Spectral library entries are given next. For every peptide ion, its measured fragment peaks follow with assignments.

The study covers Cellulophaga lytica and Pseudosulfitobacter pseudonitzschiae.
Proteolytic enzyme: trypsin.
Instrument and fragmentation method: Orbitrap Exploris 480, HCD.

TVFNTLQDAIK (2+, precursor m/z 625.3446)
101.071 (49) <Imm-Q>
116.622 (24)
120.081 (283) <Imm-F>
128.107 (23)
129.102 (84) <y1-H2O>
130.086 (35) <y1-NH3>
136.076 (120)
147.113 (86) <y1>
159.092 (44)
173.128 (999) <a2>
197.128 (21) <int(TL-H2O)>
201.123 (371) <b2>
209.104 (31)
215.139 (47) <int(TL)>
216.096 (19) <int(NT)>
217.096 (30)
219.149 (19)
234.124 (17) <int(FN-CO)>
245.093 (23)
260.197 (28) <y2>
262.119 (95) <int(FN)>
303.170 (18)
315.129 (17) <int(QDA)>
331.234 (41) <y3>
345.156 (23) <int(FNT-H2O)>
348.192 (32) <b3>
363.166 (53) <int(FNT)>
385.723 (23) <y7-H2O^2>
395.227 (18)
428.213 (30) <int(LQDA)>
431.231 (17)
440.227 (29)
442.745 (42) <y8-H2O^2>
446.261 (89) <y4>
458.234 (30)
507.765 (17)
516.281 (57) <y9-H2O^2>
516.773 (89) <y9-NH3^2>
529.260 (26)
556.309 (20) <y5-H2O>
557.294 (44) <y5-NH3>
574.319 (164) <y5>
643.305 (21)
671.332 (20)
678.385 (57)
687.404 (167) <y6>
730.376 (18)
765.413 (56)
770.434 (27) <y7-H2O>
772.373 (21)
773.339 (36)
788.451 (280) <y7>
790.376 (31)
884.488 (28) <y8-H2O>
885.463 (74) <y8-NH3>
886.444 (33)
893.439 (19)
902.494 (332) <y8>
929.555 (20)
1008.516 (49)
1031.556 (40) <y9-H2O>
1032.540 (130) <y9-NH3>
1042.647 (25)
1049.563 (723) <y9>
Assignment confidence: firm

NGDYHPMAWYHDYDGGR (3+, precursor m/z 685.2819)
110.071 (755) <Imm-H>
129.102 (65)
130.065 (56)
136.076 (289) <Imm-Y>
144.077 (39) <a2>
159.092 (132) <Imm-W>
172.072 (187) <b2>
175.119 (59) <y1>
201.106 (69) <int(PM-CO)>
229.100 (81) <int(PM)>
235.119 (59) <int(HP)>
253.093 (43) <int(HD)>
270.072 (39) <b3-NH3>
273.135 (72) <int(YH-CO)>
284.103 (53)
287.099 (226) <b3>
289.162 (367) <y3>
300.138 (156) <int(PMA)>
301.130 (188) <int(YH)>
379.138 (38)
404.191 (73) <y4>
410.173 (369) <y7^2>
416.157 (58) <int(DYH)>
450.162 (38) <b4>
458.223 (54)
486.216 (73) <int(PMAW)>
491.705 (91) <y8^2>
535.561 (98)
542.200 (104)
559.226 (226) <a5>
567.252 (354) <y5>
570.196 (77) <b5-NH3>
584.744 (70) <y9^2>
587.221 (280) <b5>
589.916 (58) <y14^3>
620.263 (175) <y10^2>
621.276 (62)
647.266 (97) <y16^3>
649.281 (58) <int(PMAWY)>
650.594 (79)
673.606 (38)
673.932 (119)
679.278 (41) <p-H2O^3>
679.607 (189) <p-NH3^3>
682.279 (609) <y6>
734.310 (999) <y12^2>
735.802 (49)
744.292 (45) <b12^2>
786.341 (46) <int(PMAWYH)>
793.834 (133) <y13-H2O^2>
802.840 (121) <y13^2>
819.337 (495) <y7>
884.369 (56) <y14^2>
886.351 (126) <b8>
901.367 (59)
982.403 (257) <y8>
1044.431 (41) <a9>
1072.432 (135) <b9>
1168.484 (121) <y9>
1179.457 (55)
1235.498 (123) <b10>
1239.519 (120) <y10>
1370.564 (46) <y11>
1467.612 (77) <y12>
Assignment confidence: firm

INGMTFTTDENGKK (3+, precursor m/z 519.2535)
104.053 (600) <Imm-M>
120.081 (270) <Imm-F>
129.102 (474) <y1-H2O>
130.067 (308)
131.081 (333)
132.082 (107)
133.061 (105)
136.076 (918)
147.113 (213) <y1>
159.077 (170)
159.092 (522)
170.061 (126)
172.071 (126)
175.090 (694)
175.120 (112)
183.113 (110)
186.125 (137)
203.085 (381)
221.128 (135)
228.135 (106) <b2>
234.145 (146)
260.140 (122)
270.124 (167)
271.104 (132)
283.140 (148)
288.134 (155)
299.062 (331)
299.138 (134)
303.113 (104)
315.203 (569) <y3-NH3>
333.190 (115)
344.977 (107)
415.037 (175)
422.208 (146)
434.233 (181)
501.241 (109)
509.238 (445)
510.249 (120)
535.283 (396)
570.780 (112) <y10^2>
575.320 (116) <y5>
591.278 (203)
591.781 (212)
640.331 (430)
641.806 (252)
642.304 (344)
650.311 (612)
664.815 (102) <y12^2>
672.302 (650)
690.340 (200) <y6>
698.352 (128)
698.846 (203)
749.379 (935)
753.412 (168)
791.391 (338) <y7>
824.353 (183)
835.366 (999)
850.425 (552)
852.479 (152)
892.436 (508) <y8>
906.403 (692)
923.414 (130)
1039.507 (282) <y9>
1140.553 (237) <y10>
Assignment confidence: firm

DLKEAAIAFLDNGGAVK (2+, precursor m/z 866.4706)
110.071 (228)
120.081 (90) <Imm-F>
129.102 (999) <y1-H2O>
130.086 (48) <y1-NH3>
136.075 (63)
147.113 (84) <y1>
175.119 (57)
201.123 (111) <a2>
229.118 (57) <b2>
240.134 (53)
244.107 (52)
246.181 (59) <y2>
267.109 (181)
329.181 (58) <int(KEA)>
339.202 (58) <b3-H2O>
357.218 (119) <b3>
362.181 (103)
380.192 (110)
400.217 (138) <int(KEAA)>
428.247 (49)
431.264 (96) <y5>
468.245 (182) <b4-H2O>
486.252 (353) <b4>
513.303 (169)
545.304 (268) <y6>
557.292 (244) <b5>
560.788 (48)
584.337 (58)
602.323 (83)
610.314 (59) <b6-H2O>
628.329 (261) <b6>
660.331 (202) <y7>
699.374 (81)
701.395 (61)
713.412 (64)
729.325 (48)
741.416 (218) <b7>
752.415 (246) <y15^2>
773.416 (222) <y8>
774.405 (74)
808.932 (55)
809.454 (88)
812.450 (103) <b8>
857.951 (66) <p-NH3^2>
858.462 (88)
914.437 (49)
920.485 (513) <y9>
959.511 (51) <b9>
991.522 (881) <y10>
1069.549 (132)
1069.881 (74)
1070.222 (48)
1077.499 (55)
1078.495 (67)
1104.604 (434) <y11>
1109.560 (126)
1110.043 (90)
1175.643 (398) <y12>
1246.685 (383) <y13>
1276.632 (64)
1375.724 (301) <y14>
1376.720 (310) <y14 13C>
1407.683 (56)
1478.728 (51)
Assignment confidence: firm